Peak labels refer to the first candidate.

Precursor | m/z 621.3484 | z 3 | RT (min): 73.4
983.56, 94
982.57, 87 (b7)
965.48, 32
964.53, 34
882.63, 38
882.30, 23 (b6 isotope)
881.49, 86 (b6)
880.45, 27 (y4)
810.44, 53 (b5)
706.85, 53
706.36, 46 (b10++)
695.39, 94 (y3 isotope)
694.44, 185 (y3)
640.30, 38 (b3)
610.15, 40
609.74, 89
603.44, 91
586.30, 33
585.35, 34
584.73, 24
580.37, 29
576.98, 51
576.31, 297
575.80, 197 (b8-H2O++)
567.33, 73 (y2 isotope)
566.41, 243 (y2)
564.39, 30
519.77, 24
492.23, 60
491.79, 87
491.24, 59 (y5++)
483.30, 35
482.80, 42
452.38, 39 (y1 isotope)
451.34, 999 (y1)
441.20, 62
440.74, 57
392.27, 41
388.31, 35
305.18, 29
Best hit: [TMTpro]-TAYGLATWQDK[TMTpro] 0.99
Mods: a TMTpro tag on the N-terminus and a TMTpro tag on K11 | Elemental formula: C73[13C]14H134N16[15N]4O24 | Error: +0.1 ppm | Intensity explained: 61% | Cleavages seen: 7 of 10 | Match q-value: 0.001 | Protein's organism: Streptomyces formicae | Neutral mass: 1861.023 Da | Order taken from the database: T1-Y3, G4-L5

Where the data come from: This sample is of Streptomyces formicae origin. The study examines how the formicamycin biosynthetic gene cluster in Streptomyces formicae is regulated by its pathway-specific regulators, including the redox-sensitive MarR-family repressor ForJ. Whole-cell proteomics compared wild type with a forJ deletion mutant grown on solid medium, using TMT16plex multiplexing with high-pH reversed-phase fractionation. Experimental condition: material: whole-cell biomass; medium: SFM agar; time: 5 days growth. Digestion was done with trypsin. Fragment spectra were generated by CID and measured on Orbitrap Eclipse. Low-resolution MS/MS; allow 0.5 m/z on fragment masses.